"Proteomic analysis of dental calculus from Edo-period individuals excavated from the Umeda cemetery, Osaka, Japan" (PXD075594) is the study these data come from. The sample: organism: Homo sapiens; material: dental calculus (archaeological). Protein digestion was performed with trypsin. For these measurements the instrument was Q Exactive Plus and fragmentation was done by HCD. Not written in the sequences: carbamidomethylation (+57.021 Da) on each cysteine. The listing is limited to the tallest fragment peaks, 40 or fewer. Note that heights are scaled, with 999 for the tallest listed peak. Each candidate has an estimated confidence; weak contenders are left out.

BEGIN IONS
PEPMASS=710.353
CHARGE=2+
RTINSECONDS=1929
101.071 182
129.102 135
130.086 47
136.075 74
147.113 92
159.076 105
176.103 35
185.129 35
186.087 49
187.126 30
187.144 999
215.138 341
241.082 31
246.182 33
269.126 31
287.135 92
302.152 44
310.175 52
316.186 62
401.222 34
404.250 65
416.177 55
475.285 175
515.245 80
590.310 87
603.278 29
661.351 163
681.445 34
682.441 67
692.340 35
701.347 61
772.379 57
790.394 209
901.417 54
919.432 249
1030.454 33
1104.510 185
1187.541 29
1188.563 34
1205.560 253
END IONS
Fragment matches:
y1 147.11
y2 246.18
y4 404.25
y5 475.29
y6 590.31
y7 661.35
y8 790.39
y9 919.43
y11 1104.51
y12 1205.56
y12++ 603.28
b2 215.14
b3 316.19
y1-H2O 129.10
y1-NH3 130.09
y8-H2O 772.38
y9-H2O 901.42
y10-NH3 1030.45
y10-H2O++ 515.25
y12-H2O 1187.54
a2 187.14
p-H2O++ 701.35
internal-TG 159.08
internal-GQ 186.09
internal-TGQ-H2O 269.13
internal-TGQ 287.14
internal-TGQE 416.18
imm(Q) 101.07
Possible identities:
* TITGQEEADAGTVK (confidence 99%)
Mods: none; Formula: C58H98N16O25; Bond coverage: 10 of 13; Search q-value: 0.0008; Neutral mass: 1418.691 Da; Residues whose order the peaks leave open: T1-I2, G4-Q5, G11-T12